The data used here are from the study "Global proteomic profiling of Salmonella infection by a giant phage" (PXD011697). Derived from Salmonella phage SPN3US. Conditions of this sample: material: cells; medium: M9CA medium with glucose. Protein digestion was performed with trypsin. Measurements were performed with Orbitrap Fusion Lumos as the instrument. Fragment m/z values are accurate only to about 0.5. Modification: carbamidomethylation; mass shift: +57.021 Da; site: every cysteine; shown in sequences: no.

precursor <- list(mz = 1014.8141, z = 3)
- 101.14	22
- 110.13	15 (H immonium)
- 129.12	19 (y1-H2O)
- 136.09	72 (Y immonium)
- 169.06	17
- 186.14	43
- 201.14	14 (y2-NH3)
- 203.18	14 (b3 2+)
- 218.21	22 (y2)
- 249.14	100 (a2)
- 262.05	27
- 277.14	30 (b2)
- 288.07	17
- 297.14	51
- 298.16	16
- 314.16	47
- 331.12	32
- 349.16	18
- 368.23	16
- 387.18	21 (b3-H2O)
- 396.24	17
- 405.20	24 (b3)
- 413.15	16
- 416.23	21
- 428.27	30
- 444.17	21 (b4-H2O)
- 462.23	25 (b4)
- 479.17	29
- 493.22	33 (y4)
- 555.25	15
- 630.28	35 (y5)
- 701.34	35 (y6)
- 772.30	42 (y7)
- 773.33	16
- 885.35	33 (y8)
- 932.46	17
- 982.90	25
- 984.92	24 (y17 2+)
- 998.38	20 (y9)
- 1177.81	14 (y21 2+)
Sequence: YIQGQVTADVSQMTEQQHLLAAHCDAK, 0.90
Mods: only the fixed ones; Chemical formula: C128H204N38O44S2; Monoisotopic mass: 3041.4335 Da; Error: -4.3 ppm; Share of listed intensity explained: 55%; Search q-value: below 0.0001